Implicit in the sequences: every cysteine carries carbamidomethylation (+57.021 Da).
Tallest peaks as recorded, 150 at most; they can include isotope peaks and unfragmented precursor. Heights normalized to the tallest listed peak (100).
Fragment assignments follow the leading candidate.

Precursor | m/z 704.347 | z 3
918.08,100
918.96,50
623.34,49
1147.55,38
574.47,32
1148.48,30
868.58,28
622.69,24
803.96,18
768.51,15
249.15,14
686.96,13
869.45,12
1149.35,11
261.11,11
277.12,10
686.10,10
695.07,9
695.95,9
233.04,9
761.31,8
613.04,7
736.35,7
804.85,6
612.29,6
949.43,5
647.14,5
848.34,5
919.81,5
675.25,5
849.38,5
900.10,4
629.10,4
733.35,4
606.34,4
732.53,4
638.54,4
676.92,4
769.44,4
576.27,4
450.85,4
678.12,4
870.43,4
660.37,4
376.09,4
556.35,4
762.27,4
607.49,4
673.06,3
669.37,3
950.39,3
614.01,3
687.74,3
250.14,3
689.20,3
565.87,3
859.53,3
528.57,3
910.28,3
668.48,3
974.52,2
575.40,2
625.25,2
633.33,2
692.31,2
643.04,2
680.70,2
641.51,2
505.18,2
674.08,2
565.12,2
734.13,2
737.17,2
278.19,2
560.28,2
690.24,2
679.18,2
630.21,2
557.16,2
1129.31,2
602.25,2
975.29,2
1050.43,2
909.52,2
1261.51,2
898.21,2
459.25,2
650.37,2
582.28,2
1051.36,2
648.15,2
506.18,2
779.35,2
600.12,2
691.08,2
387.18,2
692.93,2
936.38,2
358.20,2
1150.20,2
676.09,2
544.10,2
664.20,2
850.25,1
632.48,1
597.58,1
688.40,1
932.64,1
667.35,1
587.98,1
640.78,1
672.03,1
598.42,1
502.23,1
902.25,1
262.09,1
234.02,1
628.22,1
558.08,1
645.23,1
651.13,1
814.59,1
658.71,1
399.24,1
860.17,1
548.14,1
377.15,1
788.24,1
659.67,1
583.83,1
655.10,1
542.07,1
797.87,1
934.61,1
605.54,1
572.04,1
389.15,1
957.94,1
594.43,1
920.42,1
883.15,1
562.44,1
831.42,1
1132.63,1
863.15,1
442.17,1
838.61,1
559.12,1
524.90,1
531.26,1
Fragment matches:
768.51: y14++
803.96: y15++ +A
868.58: y16++ +E
918.08: y17++ +V
277.12: b2 +YI
376.09: b3 +V
505.18: b4 +E
576.27: b5 +A
761.31: b7 +AN
249.15: a2
377.15: b3 13C
762.27: b7 13C
Best hit: YIVEAANHPTDPDADEILK
Match confidence: 0.99
Other candidates: nothing close
Molecular formula: C93H143N23O33
Monoisotopic mass: 2110.0219 Da
Cleavages seen: 5 of 18
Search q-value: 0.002
Measured neutral mass: 2110.019 Da
Order not fixed by the main ion series: Y1-I2, A6-N7, H8-K19

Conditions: Protein digestion was performed with trypsin. Fragmentation | CID. Fragment tolerance: 0.5 m/z.